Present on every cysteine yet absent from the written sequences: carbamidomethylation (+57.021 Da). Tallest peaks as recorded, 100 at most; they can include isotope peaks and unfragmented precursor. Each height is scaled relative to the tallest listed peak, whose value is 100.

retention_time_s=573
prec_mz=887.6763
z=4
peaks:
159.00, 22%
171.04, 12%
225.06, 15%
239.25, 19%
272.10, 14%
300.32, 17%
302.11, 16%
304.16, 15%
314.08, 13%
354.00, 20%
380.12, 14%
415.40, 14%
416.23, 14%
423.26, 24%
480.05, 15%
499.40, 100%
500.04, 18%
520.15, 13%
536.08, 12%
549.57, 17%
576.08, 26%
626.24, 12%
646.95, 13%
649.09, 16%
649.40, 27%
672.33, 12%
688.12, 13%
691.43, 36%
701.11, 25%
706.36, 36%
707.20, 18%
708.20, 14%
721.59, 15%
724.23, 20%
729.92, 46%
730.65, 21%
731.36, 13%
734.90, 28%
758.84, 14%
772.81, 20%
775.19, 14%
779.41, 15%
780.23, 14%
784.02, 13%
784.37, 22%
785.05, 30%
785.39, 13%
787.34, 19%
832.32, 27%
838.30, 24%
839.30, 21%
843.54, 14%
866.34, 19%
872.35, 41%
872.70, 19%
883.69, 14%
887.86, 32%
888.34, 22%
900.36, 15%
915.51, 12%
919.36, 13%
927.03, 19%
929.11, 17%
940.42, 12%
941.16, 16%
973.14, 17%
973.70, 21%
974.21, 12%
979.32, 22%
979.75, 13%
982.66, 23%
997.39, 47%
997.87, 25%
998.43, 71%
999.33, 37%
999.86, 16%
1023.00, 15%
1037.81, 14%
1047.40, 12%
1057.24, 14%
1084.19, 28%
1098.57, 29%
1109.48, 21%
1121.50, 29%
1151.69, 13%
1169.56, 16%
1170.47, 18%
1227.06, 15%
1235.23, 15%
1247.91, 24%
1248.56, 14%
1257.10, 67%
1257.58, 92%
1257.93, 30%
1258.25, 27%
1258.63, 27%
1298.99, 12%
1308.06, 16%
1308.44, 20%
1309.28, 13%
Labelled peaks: 649.40 = y7, 706.36 = y8, 843.54 = y9, 900.36 = y10, 997.39 = y11, 499.40 = y11^2, 1098.57 = y12, 1169.56 = y13, 1257.10 = y28^2, 779.41 = b7-18, 159.00 = immonium W, 707.20 = y8+i
Ranked matches:
- IWDPTPSHTPAGAATPGRGDTPGHATPGHGGATSSAR isolated at M+1 (0.80)
- IWDPTPSHTPAGAATPGR[+0.9840]GDTPGHATPGHGGATSSAR (0.05)
- another sequence or form (0.15)
Source protein: Splicing factor 3B subunit 1 (SF3B1, O75533)
Organism: Homo sapiens

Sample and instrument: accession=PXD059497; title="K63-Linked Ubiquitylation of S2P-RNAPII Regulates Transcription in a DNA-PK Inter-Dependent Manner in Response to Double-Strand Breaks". Sample species: Homo sapiens. The sample: strain: U2OS; material: cell lysate immunoprecipitate; treatment: untreated control; antibody: control IgG; extract: immunoprecipitation, on-bead digestion. Enzymatic digestion was performed using trypsin. Instrument used: Orbitrap Fusion Lumos. Fragmentation used: HCD. Fragments were measured at unit resolution, so match them within 0.5 m/z.